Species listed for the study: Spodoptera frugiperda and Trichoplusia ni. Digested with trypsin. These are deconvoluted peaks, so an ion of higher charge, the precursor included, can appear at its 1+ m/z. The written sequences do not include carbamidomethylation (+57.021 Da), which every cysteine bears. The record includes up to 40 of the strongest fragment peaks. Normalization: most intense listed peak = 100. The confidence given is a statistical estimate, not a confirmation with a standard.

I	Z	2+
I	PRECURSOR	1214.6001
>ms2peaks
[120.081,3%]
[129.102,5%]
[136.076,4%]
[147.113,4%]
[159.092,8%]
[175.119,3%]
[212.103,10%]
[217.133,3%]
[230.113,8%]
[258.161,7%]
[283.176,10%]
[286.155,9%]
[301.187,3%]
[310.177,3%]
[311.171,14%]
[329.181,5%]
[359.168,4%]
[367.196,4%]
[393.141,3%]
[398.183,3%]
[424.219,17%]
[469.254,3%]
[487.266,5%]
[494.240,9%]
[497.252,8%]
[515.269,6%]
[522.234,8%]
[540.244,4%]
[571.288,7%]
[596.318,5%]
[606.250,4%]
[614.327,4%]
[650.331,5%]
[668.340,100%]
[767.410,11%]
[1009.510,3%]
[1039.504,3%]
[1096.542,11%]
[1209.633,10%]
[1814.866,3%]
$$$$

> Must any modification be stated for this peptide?
Modifications to report: none.

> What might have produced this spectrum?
{"AGTVWVNDYNVLSNQVPFGGYK": 0.99}

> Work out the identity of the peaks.
F immonium (120.081), y1-18 (129.102), Y immonium (136.076), y1 (147.113), W immonium (159.092), b3-18 (212.103), b3 (230.113), internal VW-28 (258.161), internal VW (286.155), a4 (301.187), y2 (310.177), b4-18 (311.171), b4 (329.181), y3 (367.196), internal NDY (393.141), y4 (424.219), b5-18 (497.252), internal PFGGY (522.234), y5 (571.288), b6-18 (596.318), b6 (614.327), y6 (668.340), y7 (767.410), y9 (1009.510), y10 (1096.542), y11 (1209.633), y16 (1814.866)

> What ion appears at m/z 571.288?
m/z 571.288 is labelled y5, which refers to the last 5 residues (FGGYK), charge 1+.